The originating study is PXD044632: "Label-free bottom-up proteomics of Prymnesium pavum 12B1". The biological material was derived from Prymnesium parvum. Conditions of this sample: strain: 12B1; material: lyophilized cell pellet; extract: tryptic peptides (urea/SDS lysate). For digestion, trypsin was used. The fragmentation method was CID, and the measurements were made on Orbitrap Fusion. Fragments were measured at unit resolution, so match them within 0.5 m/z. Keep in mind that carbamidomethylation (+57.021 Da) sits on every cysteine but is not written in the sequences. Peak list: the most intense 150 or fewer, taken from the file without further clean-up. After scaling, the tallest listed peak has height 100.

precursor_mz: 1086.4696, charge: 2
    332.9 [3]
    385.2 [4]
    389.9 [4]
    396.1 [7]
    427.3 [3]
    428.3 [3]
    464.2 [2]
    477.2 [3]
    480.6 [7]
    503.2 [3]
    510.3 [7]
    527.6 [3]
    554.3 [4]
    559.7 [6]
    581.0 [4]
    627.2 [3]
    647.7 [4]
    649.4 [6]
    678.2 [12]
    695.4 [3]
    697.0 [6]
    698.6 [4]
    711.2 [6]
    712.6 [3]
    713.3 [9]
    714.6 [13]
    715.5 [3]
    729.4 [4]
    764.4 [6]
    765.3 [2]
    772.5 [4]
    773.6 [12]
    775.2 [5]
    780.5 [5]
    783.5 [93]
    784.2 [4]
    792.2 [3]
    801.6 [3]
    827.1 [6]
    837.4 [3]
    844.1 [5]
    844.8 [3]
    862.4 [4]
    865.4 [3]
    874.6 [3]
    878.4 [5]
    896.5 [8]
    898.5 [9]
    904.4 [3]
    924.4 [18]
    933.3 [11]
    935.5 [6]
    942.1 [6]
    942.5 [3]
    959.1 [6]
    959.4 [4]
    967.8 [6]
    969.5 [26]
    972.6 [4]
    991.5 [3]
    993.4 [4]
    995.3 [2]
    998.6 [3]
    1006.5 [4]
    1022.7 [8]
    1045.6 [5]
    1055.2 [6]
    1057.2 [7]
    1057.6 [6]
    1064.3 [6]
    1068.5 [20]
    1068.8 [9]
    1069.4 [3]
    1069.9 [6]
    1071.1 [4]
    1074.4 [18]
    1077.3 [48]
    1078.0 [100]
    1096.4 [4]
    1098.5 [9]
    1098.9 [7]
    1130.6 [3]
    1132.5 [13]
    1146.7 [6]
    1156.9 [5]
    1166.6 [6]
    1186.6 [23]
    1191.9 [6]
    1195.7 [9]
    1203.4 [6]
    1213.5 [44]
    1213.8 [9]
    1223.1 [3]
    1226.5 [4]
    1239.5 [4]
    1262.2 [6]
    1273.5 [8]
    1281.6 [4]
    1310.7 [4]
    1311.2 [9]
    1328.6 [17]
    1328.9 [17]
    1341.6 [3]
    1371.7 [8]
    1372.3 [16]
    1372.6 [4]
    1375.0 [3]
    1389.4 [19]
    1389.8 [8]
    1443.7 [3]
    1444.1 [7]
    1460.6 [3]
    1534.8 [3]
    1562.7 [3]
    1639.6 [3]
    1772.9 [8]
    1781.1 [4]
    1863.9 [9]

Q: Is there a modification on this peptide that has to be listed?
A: No modifications to list.

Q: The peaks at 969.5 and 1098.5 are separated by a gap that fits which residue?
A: The gap equals 129.0 and corresponds to glutamate (E), which has a residue mass of 129.0.

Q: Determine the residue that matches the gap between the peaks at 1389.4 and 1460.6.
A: Gap of 71.2 observed, consistent with residue mass 71.0 for alanine (A).

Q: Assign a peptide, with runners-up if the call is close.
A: QRDEAEDDDEADAPVAAAQR (0.99)

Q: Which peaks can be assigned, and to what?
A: 427.3 = y4-H2O, 711.2 = b6-H2O, 713.3 = y14-H2O^2+, 729.4 = b6, 783.5 = y8, 898.5 = y9, 942.5 = b8-NH3, 959.4 = b8, 969.5 = y10, 1022.7 = y19^2+, 1074.4 = b9, 1078.0 = precursor-H2O^2+, 1098.5 = y11, 1186.6 = b10-NH3, 1195.7 = y12-H2O, 1203.4 = b10, 1213.5 = y12, 1328.6 = y13, 1372.3 = b12-NH3, 1389.4 = b12, 1460.6 = b13, 1639.6 = b15-NH3

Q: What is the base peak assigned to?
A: m/z 1078.0 is due to precursor-H2O^2+, that is, the whole peptide after loss of water.

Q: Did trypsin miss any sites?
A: Yes; the enzyme missed 1, after R2.